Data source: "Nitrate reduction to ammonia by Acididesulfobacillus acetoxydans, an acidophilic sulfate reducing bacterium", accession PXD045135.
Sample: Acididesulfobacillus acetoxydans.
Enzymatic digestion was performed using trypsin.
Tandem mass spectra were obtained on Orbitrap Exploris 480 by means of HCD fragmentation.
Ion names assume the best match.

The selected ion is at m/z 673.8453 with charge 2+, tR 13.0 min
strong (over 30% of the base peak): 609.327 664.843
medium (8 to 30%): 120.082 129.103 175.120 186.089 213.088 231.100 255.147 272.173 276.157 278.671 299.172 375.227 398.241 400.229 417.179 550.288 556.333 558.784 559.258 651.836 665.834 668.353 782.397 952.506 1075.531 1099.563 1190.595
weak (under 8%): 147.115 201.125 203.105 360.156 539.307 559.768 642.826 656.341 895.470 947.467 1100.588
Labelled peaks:
- 175.120: y1 +R
- 272.173: y2 +P
- 400.229: y3 +Q
- 556.333: y4 +R
- 609.327: y10(2+)
- 231.100: b2 +ET
- 947.467: b8
- 1075.531: b9 +Q
- 255.147: y2-NH3
- 539.307: y4-NH3
- 668.353: y5-NH3
- 782.397: y6-NH3
- 895.470: y7-NH3
- 952.506: y8-NH3
- 1099.563: y9-NH3
- 550.288: y9-NH3(2+)
- 213.088: b2-H2O
- 360.156: b3-H2O
- 417.179: b4-H2O
- 203.105: a2
- 664.843: precursor-H2O(2+)
- 120.082: F immonium
Peptide matches:
* ETFGLNERQPR	0.99
Modified residues: none
Chemical formula: C57H91N19O19
Theoretical neutral mass: 1345.6739 Da
Matched intensity: 65%
Protein: Molybdopterin molybdenumtransferase (DEACI_1417, A0A8S0W7T0)
Protein positions: 71-81
Species: Acididesulfobacillus acetoxydans
Measured neutral mass: 1345.676 Da
Order not fixed by the main ion series: F3-E7